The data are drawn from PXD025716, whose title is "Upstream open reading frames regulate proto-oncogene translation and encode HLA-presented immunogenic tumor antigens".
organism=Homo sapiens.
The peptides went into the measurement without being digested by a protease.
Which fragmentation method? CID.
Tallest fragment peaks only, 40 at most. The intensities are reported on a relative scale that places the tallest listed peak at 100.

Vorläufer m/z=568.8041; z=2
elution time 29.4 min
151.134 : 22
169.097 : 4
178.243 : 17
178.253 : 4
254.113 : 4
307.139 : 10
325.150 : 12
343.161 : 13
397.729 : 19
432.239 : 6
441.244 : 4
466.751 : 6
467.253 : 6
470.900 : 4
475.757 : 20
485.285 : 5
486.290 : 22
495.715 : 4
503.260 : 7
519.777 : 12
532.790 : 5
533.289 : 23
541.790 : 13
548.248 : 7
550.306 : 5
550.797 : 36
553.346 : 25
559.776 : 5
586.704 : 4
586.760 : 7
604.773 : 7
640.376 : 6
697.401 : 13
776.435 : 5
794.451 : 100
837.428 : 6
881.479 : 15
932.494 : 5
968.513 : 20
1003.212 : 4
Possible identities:
- APSSPGSPRPAL	99%
Modified residues: none
Molecular formula: C49H81N15O16
Precursor mass error: -4.3 ppm
Backbone bonds with an ion: 9 of 11
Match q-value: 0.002
Source protein: DNA replication factor Cdt1 (CDT1, Q9H211)
Position in protein: 388-399
Taxon: Homo sapiens
Order not shown by the fragments: P8-R9, P10-A11
Ions assigned:
151.134 : 22 ?
169.097 : 4 b2
178.243 : 17 ?
178.253 : 4 ?
254.113 : 4 ?
307.139 : 10 ?
325.150 : 12 b4-H2O
343.161 : 13 b4
397.729 : 19 y8++
432.239 : 6 y9-H2O++
441.244 : 4 y9++
466.751 : 6 ?
467.253 : 6 ?
470.900 : 4 ?
475.757 : 20 y10-H2O++
485.285 : 5 ?
486.290 : 22 ?
495.715 : 4 ?
503.260 : 7 b11++
519.777 : 12 ?
532.790 : 5 ?
533.289 : 23 y11++
541.790 : 13 ?
548.248 : 7 ?
550.306 : 5 ?
550.797 : 36 ?
553.346 : 25 y5
559.776 : 5 ?
586.704 : 4 ?
586.760 : 7 ?
604.773 : 7 ?
640.376 : 6 y6
697.401 : 13 y7
776.435 : 5 y8-H2O
794.451 : 100 y8
837.428 : 6 b9
881.479 : 15 y9
932.494 : 5 ?
968.513 : 20 y10
1003.212 : 4 ?